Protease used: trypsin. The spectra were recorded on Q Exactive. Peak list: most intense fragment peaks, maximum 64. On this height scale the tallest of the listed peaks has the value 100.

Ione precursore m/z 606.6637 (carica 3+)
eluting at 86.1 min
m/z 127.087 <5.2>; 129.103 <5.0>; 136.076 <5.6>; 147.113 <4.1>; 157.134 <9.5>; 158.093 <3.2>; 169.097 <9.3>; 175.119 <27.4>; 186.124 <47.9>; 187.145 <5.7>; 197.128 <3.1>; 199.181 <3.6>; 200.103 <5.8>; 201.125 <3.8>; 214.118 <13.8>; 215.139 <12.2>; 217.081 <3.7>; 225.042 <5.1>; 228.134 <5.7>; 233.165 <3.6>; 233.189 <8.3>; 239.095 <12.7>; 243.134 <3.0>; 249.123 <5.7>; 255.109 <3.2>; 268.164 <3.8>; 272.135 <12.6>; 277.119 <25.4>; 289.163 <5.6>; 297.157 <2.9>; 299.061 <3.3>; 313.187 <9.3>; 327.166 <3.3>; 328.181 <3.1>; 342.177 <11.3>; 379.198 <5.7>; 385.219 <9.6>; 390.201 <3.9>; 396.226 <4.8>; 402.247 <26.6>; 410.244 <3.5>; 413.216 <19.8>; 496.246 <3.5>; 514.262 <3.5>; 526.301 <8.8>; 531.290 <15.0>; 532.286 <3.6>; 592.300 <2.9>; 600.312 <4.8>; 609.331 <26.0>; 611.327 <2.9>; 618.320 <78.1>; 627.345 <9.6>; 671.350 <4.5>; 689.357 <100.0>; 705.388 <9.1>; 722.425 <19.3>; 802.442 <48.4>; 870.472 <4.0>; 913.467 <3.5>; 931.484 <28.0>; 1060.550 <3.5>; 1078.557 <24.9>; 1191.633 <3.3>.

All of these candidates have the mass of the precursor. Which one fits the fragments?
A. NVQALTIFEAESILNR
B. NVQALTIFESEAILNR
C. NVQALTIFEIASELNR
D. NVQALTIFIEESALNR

C. Matched b and y ions by option: 12 for A, 12 for B, 15 for C and 12 for D.

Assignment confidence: confident, 99%
Marked peaks: 175.119 (y1), 289.163 (y2), 402.247 (y3), 531.290 (y4), 618.320 (y5), 689.357 (y6), 802.442 (y7), 931.484 (y8), 1078.557 (y9), 1191.633 (y10), 214.118 (b2), 342.177 (b3), 413.216 (b4), 526.301 (b5), 627.345 (b6), 158.093 (y1-NH3), 272.135 (y2-NH3), 385.219 (y3-NH3), 514.262 (y4-NH3), 600.312 (y5-H2O), 671.350 (y6-H2O), 913.467 (y8-H2O), 1060.550 (y9-H2O), 609.331 (b6-H2O), 722.425 (b7-H2O), 870.472 (b8-NH3), 186.124 (a2), 187.145 (internal LT-CO), 197.128 (internal LT-H2O), 200.103 (internal QA), 215.139 (internal LT), 217.081 (internal SE), 228.134 (internal VQ), 243.134 (internal EI), 249.123 (internal FE-CO), 277.119 (internal FE), 313.187 (internal QAL), 390.201 (internal IFE)